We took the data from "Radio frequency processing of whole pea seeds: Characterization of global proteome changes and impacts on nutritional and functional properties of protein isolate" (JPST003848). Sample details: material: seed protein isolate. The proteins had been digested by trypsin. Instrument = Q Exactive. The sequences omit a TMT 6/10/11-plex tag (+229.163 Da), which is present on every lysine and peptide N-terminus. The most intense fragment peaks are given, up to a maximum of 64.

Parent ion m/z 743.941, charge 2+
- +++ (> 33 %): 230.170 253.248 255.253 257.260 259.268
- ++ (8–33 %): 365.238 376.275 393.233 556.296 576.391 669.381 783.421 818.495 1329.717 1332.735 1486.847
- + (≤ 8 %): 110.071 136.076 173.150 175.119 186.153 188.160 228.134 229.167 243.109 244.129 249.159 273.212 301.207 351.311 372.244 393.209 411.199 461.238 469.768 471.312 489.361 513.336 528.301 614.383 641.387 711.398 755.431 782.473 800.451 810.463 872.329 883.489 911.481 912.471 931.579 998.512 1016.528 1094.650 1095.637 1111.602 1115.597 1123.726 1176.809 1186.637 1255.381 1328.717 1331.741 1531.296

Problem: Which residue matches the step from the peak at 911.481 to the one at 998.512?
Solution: The separation is 87.031, consistent with serine (S) at residue mass 87.032.

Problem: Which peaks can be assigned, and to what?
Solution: y1 (376.275), y2 (489.361), y3 (576.391), y5 (818.495), y6 (931.579), y7 (1094.650), b1 (393.233), b2 (556.296), b3 (669.381), b4 (783.421), b5 (911.481), b6 (998.512), b7 (1111.602), a1 (365.238), a2 (528.301), a3 (641.387), a4 (755.431), a5 (883.489), imm Y (136.076), whole tag (230.170)

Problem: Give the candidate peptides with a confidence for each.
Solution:
* YYINQSLK (99%)

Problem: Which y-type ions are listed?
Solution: y1, y2, y3, y5, y6 and y7.

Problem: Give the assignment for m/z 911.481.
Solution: Peak at m/z 911.481, assigned b5: the first 5 residues (YYINQ), charge 1+.

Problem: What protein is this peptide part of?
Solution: Ubiquitin carboxyl-terminal hydrolase (KIW84_056941, A0A9D5AN76, Pisum sativum), residues 336 to 343.